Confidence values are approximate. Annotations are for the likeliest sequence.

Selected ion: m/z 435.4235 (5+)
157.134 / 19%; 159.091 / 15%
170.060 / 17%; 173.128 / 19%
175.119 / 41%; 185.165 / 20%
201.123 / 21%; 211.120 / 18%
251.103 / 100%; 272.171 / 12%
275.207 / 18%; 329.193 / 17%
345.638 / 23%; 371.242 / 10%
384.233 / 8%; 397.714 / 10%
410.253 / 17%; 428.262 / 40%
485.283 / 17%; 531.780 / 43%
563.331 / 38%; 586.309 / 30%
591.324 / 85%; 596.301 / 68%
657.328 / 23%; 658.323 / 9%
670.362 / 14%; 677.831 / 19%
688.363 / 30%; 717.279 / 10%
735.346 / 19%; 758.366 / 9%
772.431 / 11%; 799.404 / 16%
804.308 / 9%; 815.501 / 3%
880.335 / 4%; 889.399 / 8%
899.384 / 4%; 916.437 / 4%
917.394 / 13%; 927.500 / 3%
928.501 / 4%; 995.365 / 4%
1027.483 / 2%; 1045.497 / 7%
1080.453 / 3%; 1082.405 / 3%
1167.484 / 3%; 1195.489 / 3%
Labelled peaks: 275.207 is y2 +KK, 531.780 is y10++, 596.301 is y11++ +E, 677.831 is y12++ +Y, 735.346 is y13++ +D, 428.262 is b4, 591.324 is b5 +Y, 211.120 is b2-NH3, 410.253 is b4-H2O, 563.331 is a5
Best match: ARVTYIDYEGRSDGDSIKK
Chance of being right: 90%
Other contenders: none
Mods: none | Chemical formula: C93H149N27O33 | Mass error: +0.0 ppm | Matched intensity: 39% | Backbone bonds with an ion: 7 of 18 | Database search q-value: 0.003 | Source protein: Cleavage and polyadenylation specificity factor subunit 2 (Cpsf2, O35218) | Position in protein: 533-551 | Order not fixed by the main ion series: A1-T4, G10-I17
Probably mixed in: MGWKEGQGVGPR (3+), giving 175.119 is y1, 272.171 is y2, 329.193 is y3, 485.283 is y5, 670.362 is y7, 799.404 is y8, 927.500 is y9

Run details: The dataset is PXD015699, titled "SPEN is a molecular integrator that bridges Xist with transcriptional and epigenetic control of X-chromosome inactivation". Sample origin: Mus musculus. Conditions of this sample: material: nuclear extract; extract: GFP-trap immunoprecipitate. Enzymatic digestion was performed using trypsin. The fragmentation method was HCD, and the measurements were made on Q Exactive HF-X.